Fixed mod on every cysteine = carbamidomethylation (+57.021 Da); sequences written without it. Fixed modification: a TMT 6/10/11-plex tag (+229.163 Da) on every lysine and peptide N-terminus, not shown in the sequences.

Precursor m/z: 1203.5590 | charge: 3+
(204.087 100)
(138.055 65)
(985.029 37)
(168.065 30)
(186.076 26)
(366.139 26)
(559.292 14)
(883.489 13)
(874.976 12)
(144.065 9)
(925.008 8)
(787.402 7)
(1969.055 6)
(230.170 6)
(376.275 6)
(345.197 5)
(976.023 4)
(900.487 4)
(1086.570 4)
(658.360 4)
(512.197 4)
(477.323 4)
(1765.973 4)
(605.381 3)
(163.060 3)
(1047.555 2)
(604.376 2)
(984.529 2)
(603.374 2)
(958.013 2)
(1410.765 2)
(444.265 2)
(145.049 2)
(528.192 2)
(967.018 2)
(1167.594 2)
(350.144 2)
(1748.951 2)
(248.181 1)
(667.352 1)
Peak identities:
ion	m/z
y1 +K	376.275
y2 +T	477.323
y3 +Q	605.381
b1 +D	345.197
b2 +V	444.265
b3 +D	559.292
b4 +V	658.360
b5 +E	787.402
b6 +L	900.487
b7 +F	1047.555
HexNAc fragment	138.055
HexNAc fragment	144.065
HexNAc-2H2O	168.065
HexNAc-H2O	186.076
HexNAc	204.087
HexHexNAc	366.139
HexHexNAcFuc	512.197
Hex2HexNAc	528.192
Y0(2+)	883.489
Y1(2+)	985.029
Y2(2+)	1086.570
Y3(2+)	1167.594
Y0	1765.973
Y1	1969.055
whole tag	230.170
Proposed sequence: DVDVELFNQTK carrying about 1841 Da of N-glycan of unsettled composition, taking the precursor as the M+2 isotope peak [fairly confident, 90%]
Observed mass: 3607.655 Da

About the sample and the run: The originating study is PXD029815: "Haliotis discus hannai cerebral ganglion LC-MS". Species of origin: Haliotis discus hannai. Sample details: run type: fraction series; material: cerebral ganglion; time of day: 00:00 (group D) and 12:00 (group L) mixed in TMT set. Protein cleavage by trypsin. The instrument in this experiment was LTQ FT; ions were fragmented by HCD.